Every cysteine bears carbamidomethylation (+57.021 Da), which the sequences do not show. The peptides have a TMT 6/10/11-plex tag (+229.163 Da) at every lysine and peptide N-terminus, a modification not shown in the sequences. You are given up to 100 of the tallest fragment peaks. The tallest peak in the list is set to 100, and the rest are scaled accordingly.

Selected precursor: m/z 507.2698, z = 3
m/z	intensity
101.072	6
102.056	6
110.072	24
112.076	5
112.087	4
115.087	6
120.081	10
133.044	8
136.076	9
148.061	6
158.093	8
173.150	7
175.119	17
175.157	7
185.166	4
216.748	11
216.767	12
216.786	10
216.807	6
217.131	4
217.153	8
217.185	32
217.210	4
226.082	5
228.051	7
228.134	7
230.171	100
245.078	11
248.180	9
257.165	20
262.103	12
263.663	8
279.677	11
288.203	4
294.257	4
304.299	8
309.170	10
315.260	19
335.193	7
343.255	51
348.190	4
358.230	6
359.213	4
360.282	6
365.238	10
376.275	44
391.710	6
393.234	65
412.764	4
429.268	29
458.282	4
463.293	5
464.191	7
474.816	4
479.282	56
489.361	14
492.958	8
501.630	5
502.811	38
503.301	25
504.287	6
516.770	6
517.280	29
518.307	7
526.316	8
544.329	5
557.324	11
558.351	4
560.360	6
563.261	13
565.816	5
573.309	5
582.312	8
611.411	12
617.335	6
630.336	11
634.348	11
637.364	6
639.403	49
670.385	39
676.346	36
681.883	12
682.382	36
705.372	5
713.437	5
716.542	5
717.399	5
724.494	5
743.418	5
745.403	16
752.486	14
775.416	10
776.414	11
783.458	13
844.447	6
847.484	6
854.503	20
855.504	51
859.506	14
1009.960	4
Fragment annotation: 175.119: y1 | 464.191: y3 | 563.261: y4 | 676.346: y5 | 775.416: y6 | 343.255: b1 | 617.335: b3 | 844.447: b5 | 158.093: y1-17 | 315.260: a1 | 101.072: imm. Q | 102.056: imm. E | 112.087: imm. R-17 | 133.044: imm. C(cam) | 230.171: cleaved tag
Likeliest peptide: ICNQVLVCER, 90%
Error: +1.7 ppm
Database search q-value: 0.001
Measured neutral mass: 1518.788 Da
Order taken from the database: C2-N3, C8-E9

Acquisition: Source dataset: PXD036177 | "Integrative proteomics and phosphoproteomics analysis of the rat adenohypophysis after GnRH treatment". This sample is of Rattus norvegicus origin. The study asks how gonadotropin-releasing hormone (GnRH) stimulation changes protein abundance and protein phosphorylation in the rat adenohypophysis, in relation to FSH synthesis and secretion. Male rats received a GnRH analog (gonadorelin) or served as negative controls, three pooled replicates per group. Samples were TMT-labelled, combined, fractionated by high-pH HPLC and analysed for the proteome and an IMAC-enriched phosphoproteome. Sample conditions: material: adenohypophysis; multiplexed conditions: negative control and GnRH (gonadorelin) treated. Digestion of the proteins employed trypsin. MS instrument: Q Exactive HF | fragmentation: HCD.